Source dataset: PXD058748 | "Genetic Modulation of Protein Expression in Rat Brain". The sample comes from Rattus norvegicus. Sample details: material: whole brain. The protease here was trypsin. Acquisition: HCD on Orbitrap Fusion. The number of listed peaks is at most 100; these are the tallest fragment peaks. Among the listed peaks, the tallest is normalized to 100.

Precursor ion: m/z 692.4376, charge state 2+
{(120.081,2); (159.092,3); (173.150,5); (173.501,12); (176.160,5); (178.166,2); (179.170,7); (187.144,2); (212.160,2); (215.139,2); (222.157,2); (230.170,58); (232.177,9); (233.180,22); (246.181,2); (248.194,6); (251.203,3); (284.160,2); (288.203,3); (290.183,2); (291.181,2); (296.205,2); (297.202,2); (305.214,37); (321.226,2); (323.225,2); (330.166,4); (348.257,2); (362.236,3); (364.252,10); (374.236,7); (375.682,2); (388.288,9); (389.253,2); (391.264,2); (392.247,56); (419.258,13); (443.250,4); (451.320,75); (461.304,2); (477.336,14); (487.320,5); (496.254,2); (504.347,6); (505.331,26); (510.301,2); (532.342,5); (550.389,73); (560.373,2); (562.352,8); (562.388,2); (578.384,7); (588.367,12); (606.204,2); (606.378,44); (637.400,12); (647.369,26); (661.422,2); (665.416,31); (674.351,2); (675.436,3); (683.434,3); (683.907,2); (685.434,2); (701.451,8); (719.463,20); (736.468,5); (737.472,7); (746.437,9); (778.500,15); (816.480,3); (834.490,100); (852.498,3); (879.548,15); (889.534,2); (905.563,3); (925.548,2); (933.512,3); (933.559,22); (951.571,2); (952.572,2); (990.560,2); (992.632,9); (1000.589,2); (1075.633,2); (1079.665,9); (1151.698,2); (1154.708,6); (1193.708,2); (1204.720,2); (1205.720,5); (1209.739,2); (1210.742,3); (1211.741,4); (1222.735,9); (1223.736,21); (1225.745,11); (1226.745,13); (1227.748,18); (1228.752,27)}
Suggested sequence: [TMTpro]-SLTLDVK[TMTpro]
Confidence: almost certain
Error: -1.7 ppm | Share of listed intensity explained: 57% | Bond coverage: 6 of 6 | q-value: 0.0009 | Protein: Vascular cell adhesion protein 1 (Vcam1, P29534) | Observed mass: 1382.861 Da
Fragment assignments:
ion	m/z
int. LT-CO	187.144
int. LT	215.139
whole tag	305.214
int. TLD	330.166
a1+	364.252
b1+	392.247
int. LTLD	443.250
y1+	451.320
a2+	477.336
b2-H2O+	487.320
b2+	505.331
y2+	550.389
a3+	578.384
b3-H2O+	588.367
b3+	606.378
y3+	665.416
precursor-H2O++	683.434
b4-H2O+	701.451
b4+	719.463
y4+	778.500
b5-H2O+	816.480
b5+	834.490
y5+	879.548
a6+	905.563
b6+	933.559
y6+	992.632